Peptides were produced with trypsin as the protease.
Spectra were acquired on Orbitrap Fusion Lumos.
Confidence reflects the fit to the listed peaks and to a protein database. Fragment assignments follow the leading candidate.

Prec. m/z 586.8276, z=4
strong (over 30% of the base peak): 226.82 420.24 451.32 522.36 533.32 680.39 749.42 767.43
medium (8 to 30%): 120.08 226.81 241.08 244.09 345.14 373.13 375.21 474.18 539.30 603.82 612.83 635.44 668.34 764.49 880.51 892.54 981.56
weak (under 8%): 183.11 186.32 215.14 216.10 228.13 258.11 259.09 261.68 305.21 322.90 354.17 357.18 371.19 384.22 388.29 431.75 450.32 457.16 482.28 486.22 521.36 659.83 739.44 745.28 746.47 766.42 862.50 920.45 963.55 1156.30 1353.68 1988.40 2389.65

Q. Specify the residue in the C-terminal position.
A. The residue is lysine (K).

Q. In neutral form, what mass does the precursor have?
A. It is 2343.281 Da, since (m/z − 1.00728) × 4 gives that value.

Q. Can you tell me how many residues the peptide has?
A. It contains 15 residues.

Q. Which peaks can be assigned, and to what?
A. 451.32 [y1], 522.36 [y2], 261.68 [y2++], 635.44 [y3], 764.49 [y4], 892.54 [y5], 420.24 [b1], 533.32 [b2], 680.39 [b3], 767.43 [b4], 880.51 [b5], 981.56 [b6], 1353.68 [b9], 746.47 [y4-H2O], 749.42 [b4-H2O], 862.50 [b5-H2O], 963.55 [b6-H2O], 215.14 [internal LT], 216.10 [internal TN], 228.13 [internal VQ], 241.08 [internal EE-H2O], 244.09 [internal NE], 258.11 [internal QE], 259.09 [internal EE], 345.14 [internal TNE], 357.18 [internal EVQ], 371.19 [internal QEL], 373.13 [internal NEE], 474.18 [internal TNEE], 486.22 [internal EEVQ], 120.08 [immonium F], 305.21 [whole tag]

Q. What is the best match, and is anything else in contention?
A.
* [TMTpro]-DIFSLTNEEVQELAK[TMTpro] (prob. 99%)

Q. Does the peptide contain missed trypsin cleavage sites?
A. Missed cleavages: none.

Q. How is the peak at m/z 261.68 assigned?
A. m/z 261.68 is assigned as y2++, that is, the last 2 residues (AK), charge 2+.

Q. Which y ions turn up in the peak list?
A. y1, y2, y3, y4 and y5.